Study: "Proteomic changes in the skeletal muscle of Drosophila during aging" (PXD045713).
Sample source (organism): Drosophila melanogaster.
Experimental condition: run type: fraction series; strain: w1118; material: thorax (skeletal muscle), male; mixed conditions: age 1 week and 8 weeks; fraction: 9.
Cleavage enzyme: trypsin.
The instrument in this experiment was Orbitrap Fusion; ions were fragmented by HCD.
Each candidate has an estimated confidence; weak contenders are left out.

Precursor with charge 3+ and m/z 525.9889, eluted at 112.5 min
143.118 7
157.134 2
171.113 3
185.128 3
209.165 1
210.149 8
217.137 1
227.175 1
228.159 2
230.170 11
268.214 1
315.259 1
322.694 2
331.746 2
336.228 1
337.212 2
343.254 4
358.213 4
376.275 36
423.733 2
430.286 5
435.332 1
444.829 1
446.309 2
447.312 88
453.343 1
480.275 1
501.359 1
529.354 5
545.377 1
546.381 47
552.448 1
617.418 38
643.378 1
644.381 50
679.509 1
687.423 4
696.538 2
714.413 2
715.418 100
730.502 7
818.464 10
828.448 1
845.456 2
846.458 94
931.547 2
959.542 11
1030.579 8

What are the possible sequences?
#1 [+229.1629]-LSVDAMLAVAK[+229.1629], 0.99

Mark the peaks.
143.118: int(AV-CO), 157.134: int(LA-CO), 171.113: int(AV), 185.128: int(LA), 230.170: whole tag, 315.259: a1, 343.254: b1, 376.275: y1, 430.286: b2, 447.312: y2, 501.359: a3, 529.354: b3, 546.381: y3, 617.418: y4, 644.381: b4, 687.423: a5, 715.418: b5, 730.502: y5, 818.464: a6, 828.448: b6-H2O, 846.458: b6, 931.547: a7, 959.542: b7, 1030.579: b8